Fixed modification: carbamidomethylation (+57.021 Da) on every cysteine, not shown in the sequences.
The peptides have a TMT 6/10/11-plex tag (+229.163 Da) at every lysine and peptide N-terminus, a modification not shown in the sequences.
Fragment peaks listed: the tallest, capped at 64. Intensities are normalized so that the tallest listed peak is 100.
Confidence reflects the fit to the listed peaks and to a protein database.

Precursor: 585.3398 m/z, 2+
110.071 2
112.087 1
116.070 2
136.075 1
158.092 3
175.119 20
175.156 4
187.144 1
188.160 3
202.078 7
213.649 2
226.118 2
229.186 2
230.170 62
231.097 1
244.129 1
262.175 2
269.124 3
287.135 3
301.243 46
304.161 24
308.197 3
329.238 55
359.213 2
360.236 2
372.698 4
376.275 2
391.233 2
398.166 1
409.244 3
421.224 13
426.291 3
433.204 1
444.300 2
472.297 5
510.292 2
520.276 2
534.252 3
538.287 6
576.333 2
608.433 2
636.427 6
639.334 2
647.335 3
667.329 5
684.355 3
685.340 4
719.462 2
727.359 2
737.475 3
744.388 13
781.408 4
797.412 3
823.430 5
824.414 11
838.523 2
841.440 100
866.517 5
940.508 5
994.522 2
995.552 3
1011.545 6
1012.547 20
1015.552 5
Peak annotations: 112.087: immonium R-NH3 | 158.092: y1-NH3 | 175.119: y1 | 230.170: intact tag | 231.097: int(TE) | 287.135: y2-NH3 | 301.243: a1 | 304.161: y2 | 308.197: int(PPL) | 329.238: b1 | 372.698: y6^2+ | 409.244: int(PPLT) | 421.224: y7^2+ | 426.291: b2 | 433.204: y3 | 534.252: y4 | 538.287: int(PPLTE) | 576.333: p-H2O^2+ | 608.433: a4 | 636.427: b4 | 647.335: y5 | 667.329: int(PPLTEE) | 719.462: b5-H2O | 727.359: y6-NH3 | 737.475: b5 | 744.388: y6 | 823.430: y7-H2O | 824.414: y7-NH3 | 838.523: a6 | 841.440: y7 | 866.517: b6 | 995.552: b7
First choice: VPPLTEER
Conf.: firm, 99%
Modifications: only the fixed ones
Formula: C49[13C]4H89N12[15N]O16
Calculated mass: 1168.6655 Da
Precursor mass error: -0.4 ppm
Intensity explained: 80%
Backbone bonds with an ion: 7 of 7
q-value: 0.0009
Observed mass: 1168.665 Da

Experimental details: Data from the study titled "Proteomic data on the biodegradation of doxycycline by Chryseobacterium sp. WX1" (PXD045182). Source species: Chryseobacterium sp. P567. Sample details: strain: WX1; material: cells; time: 24 h; medium: doxycycline degradation medium. Digestion: trypsin. Tandem mass spectra were obtained on Orbitrap Exploris 480 by means of HCD fragmentation.